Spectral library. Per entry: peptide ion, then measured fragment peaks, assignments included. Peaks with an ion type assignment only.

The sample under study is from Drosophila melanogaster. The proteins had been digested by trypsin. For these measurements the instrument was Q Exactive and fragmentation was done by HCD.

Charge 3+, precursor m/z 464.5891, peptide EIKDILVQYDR
101.071 19 Imm-Q
102.055 16 a_1
112.087 12 Imm-R-17
136.075 100 Imm-Y
158.092 14 y_1-17
175.119 95 y_1
215.139 14 a_2
228.134 12 internal-VQ
244.129 13 internal-KD
273.119 13 y_2-17
282.132 17 y_4-18^2+
290.145 20 y_2
357.212 19 internal-IKD
453.208 68 y_3
468.245 42 b_4-18
470.296 23 internal-IKDI
486.254 22 b_4
563.253 19 y_4-18
564.241 47 y_4-17
581.265 96 y_4
581.333 23 b_5-18
599.340 29 b_5
680.334 46 y_5
694.412 16 b_6-18
712.423 18 b_6
Estimated confidence: high, 99%